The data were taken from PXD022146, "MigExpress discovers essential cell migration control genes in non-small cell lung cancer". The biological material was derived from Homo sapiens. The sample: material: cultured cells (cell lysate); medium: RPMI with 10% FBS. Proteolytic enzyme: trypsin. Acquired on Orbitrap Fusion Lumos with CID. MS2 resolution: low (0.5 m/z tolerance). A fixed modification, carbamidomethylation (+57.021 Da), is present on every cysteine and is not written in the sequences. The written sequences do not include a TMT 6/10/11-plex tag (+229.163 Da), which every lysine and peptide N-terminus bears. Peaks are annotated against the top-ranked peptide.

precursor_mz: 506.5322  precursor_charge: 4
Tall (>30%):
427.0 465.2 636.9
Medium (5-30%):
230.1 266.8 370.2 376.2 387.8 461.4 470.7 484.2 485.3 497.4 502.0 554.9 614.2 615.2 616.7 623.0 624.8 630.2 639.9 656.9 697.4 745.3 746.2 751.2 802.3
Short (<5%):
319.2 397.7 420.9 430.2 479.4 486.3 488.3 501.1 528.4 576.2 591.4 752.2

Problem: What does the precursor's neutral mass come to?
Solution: Applying (m/z − 1.00728) × 4 yields 2022.100 Da.

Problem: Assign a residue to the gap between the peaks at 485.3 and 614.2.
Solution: Gap of 128.9 observed, consistent with residue mass 129.0 for glutamate (E).

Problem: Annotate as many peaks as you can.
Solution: {"y3 +YFR": 485.3, "y4 +E": 614.2, "y5 +H": 751.2, "y5^2": 376.2, "y6^2 +K": 554.9, "y8^2 +GL": 639.9, "y8^3": 427.0, "y9^2 +D": 697.4, "y9^3": 465.2, "b2 +IS": 430.2, "b3 +A": 501.1, "b4 +E": 630.2, "b5 +D": 745.3, "b6 +G": 802.3, "b8^2 +LK": 636.9, "b9^3 +H": 470.7, "y3+i": 486.3, "y4+i": 615.2, "b5+i": 746.2, "y5+i": 752.2}

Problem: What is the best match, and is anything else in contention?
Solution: ISAEDGLKHEYFR
Confidence: 99%

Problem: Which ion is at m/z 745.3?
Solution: The peak at m/z 745.3 is the ion b5, which here means the first 5 residues (ISAED), charge 1+.

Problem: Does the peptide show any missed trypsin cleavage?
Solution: Count: 1. Location: after K8.